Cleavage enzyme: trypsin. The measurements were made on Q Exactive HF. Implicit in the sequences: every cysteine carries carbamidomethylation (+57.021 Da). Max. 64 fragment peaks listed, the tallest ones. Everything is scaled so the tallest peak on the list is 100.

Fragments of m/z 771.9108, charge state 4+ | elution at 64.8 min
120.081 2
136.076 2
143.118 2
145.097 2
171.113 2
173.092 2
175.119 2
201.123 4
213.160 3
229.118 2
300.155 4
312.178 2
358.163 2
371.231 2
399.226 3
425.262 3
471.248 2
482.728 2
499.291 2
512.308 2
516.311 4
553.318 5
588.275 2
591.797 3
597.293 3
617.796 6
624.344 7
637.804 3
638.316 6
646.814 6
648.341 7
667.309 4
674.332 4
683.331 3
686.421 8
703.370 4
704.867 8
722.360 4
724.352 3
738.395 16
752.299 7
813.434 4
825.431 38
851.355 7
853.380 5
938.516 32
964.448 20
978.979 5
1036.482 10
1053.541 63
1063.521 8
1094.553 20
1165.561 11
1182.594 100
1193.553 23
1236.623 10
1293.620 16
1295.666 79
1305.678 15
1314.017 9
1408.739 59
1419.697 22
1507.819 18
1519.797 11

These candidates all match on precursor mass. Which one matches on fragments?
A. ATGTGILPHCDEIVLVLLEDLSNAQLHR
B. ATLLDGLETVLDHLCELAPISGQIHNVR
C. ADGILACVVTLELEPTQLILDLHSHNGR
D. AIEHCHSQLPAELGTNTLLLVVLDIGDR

Answer: A
b and y ions with a match: 16 for A, 3 for B, 1 for C and 1 for D.

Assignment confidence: near certain, 99%
Annotated peaks: y(10) 1182.594 | y(11) 1295.666 | y(9) 1053.541 | y(12) 1408.739 | y(7) 825.431 | y(8) 938.516 | y(13) 1507.819 | y(6) 738.395 | y(10)-NH3 1165.561 | y(11)²⁺ 648.341 | int. PHCDEI 752.299 | y(4) 553.318 | int. LS 201.123 | y(10)²⁺ 591.797 | b(13)²⁺ 683.331 | int. IV 213.160 | y(3) 425.262 | b(2) 173.092 | int. DEI 358.163 | int. GI 171.113 | a(2) 145.097 | int. LLED 471.248 | int. DL 229.118 | y(2) 312.178 | y(1) 175.119 | int. GI-CO 143.118